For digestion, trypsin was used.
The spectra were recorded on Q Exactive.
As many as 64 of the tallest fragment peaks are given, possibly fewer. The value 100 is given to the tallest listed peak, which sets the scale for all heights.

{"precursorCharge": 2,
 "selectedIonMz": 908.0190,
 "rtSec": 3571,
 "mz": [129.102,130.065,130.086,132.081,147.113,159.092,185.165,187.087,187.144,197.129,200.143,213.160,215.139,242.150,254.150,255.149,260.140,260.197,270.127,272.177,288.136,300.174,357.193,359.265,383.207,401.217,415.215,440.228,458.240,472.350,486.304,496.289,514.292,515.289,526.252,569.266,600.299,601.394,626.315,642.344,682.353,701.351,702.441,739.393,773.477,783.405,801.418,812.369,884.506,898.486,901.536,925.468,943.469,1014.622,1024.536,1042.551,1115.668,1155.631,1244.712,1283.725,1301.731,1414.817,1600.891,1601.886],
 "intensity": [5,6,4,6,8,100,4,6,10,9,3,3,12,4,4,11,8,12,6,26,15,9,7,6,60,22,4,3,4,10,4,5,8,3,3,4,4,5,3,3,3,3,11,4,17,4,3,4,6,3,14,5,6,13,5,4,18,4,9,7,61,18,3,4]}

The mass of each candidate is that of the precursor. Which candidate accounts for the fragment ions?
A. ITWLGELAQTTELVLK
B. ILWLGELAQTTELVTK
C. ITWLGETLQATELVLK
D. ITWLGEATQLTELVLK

(C)
A count of matched b and y ions gives 14 for A, 1 for B, 18 for C and 14 for D.

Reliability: near certain
Peak identities: [(129.102, "y1-H2O"), (130.086, "y1-NH3"), (147.113, "y1"), (159.092, "immonium W"), (185.165, "int LV-CO"), (187.144, "a2"), (197.129, "b2-H2O"), (213.160, "int LV"), (215.139, "b2"), (242.150, "int LQ"), (260.140, "int TW-CO"), (260.197, "y2"), (288.136, "int TW"), (357.193, "int WLG"), (359.265, "y3"), (383.207, "b3-H2O"), (401.217, "b3"), (458.240, "int TWLG"), (472.350, "y4"), (496.289, "b4-H2O"), (601.394, "y5"), (682.353, "b6-H2O"), (702.441, "y6"), (773.477, "y7"), (783.405, "b7-H2O"), (801.418, "b7"), (884.506, "y8-NH3"), (901.536, "y8"), (1014.622, "y9"), (1042.551, "b9"), (1115.668, "y10"), (1244.712, "y11"), (1283.725, "y12-H2O"), (1301.731, "y12"), (1414.817, "y13"), (1600.891, "y14"), (1601.886, "y14 13C")]